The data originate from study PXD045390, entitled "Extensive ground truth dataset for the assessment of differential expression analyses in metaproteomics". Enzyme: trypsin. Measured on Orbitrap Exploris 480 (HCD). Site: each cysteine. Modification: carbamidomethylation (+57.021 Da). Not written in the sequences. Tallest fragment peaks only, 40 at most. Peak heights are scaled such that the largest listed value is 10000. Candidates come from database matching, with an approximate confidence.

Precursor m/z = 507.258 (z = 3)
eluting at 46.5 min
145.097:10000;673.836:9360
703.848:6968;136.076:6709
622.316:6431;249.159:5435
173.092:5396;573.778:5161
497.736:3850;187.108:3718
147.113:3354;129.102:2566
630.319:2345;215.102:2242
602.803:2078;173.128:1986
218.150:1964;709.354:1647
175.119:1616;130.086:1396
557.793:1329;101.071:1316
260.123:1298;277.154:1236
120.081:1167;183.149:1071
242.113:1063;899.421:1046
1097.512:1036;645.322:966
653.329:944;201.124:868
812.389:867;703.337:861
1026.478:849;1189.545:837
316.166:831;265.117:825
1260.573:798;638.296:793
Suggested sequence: IYEENSRPELAAK, 90% / TASLGETLDRGNER picked at isotope +1, 5%
Calculated monoisotopic mass: 1518.7678 Da | Share of listed intensity explained: 46% | Bonds covered: 6 of 12 | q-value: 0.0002 | Neutral mass: 1518.752 Da
Peak assignments (best match):
145.097:10000 (y3^2+);673.836:9360 (none)
703.848:6968 (y12^2+);136.076:6709 (imm Y)
622.316:6431 (y11^2+);249.159:5435 (a2)
173.092:5396 (none);573.778:5161 (none)
497.736:3850 (none);187.108:3718 (none)
147.113:3354 (y1);129.102:2566 (y1-H2O)
630.319:2345 (none);215.102:2242 (none)
602.803:2078 (none);173.128:1986 (none)
218.150:1964 (y2);709.354:1647 (none)
175.119:1616 (none);130.086:1396 (y1-NH3)
557.793:1329 (y10^2+);101.071:1316 (none)
260.123:1298 (none);277.154:1236 (b2)
120.081:1167 (none);183.149:1071 (none)
242.113:1063 (none);899.421:1046 (none)
1097.512:1036 (none);645.322:966 (none)
653.329:944 (none);201.124:868 (y2-NH3)
812.389:867 (none);703.337:861 (none)
1026.478:849 (none);1189.545:837 (none)
316.166:831 (none);265.117:825 (none)
1260.573:798 (none);638.296:793 (none)